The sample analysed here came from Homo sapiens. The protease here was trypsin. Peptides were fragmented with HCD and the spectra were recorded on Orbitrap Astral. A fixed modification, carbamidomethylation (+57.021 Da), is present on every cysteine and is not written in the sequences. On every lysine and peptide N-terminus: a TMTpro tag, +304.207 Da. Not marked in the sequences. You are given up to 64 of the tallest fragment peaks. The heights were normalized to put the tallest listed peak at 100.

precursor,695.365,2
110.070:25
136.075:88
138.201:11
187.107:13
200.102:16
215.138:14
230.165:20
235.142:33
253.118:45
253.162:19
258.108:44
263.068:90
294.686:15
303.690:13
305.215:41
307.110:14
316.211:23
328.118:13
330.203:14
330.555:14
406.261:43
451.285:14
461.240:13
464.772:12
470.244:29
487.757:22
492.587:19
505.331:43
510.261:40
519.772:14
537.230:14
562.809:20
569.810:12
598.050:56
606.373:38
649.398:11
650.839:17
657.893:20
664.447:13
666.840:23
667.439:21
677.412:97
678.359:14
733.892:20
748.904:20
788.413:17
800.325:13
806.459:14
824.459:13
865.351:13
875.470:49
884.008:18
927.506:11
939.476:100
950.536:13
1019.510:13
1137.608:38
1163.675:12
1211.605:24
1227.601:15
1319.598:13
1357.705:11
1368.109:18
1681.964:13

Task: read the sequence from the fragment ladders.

Given a precursor m/z of 695.365 and a charge of 2+, the neutral mass equals 1388.715 Da.

From the N-terminus, the b series, with one proton (1.007) as its origin:
b1 406.261: +405.254 = T with the terminal +304.21
b2 505.331: +99.070 = V
b3 606.373: +101.042 = T
b4 677.412: +71.039 = A
b5 824.459: +147.047 = M(+15.99)
b6 939.476: +115.017 = D
b8 1137.608: +198.132 = possibly V + V
Step from the last b ion to MH+ less water: 234.10 = a mass that would fit A + Y, or F + S, or H + P

Sequence with mass gaps: TVTAM(+15.99)D(198.132 Da)(234.10 Da).

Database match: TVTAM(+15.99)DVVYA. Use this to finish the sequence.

- VV: calculated 198.137, observed 198.132
- YA: calculated 234.100, observed 234.10
Its calculated mass is 1388.718 Da, and the precursor gives 1388.715.

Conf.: 0.99
Labelled peaks:
* 136.08 = Imm-Y
* 253.12 = y2
* 305.22 = cleaved tag
* 406.26 = b1
* 505.33 = b2
* 606.37 = b3
* 677.41 = b4
* 824.46 = b5
* 939.48 = b6
* 1137.61 = b8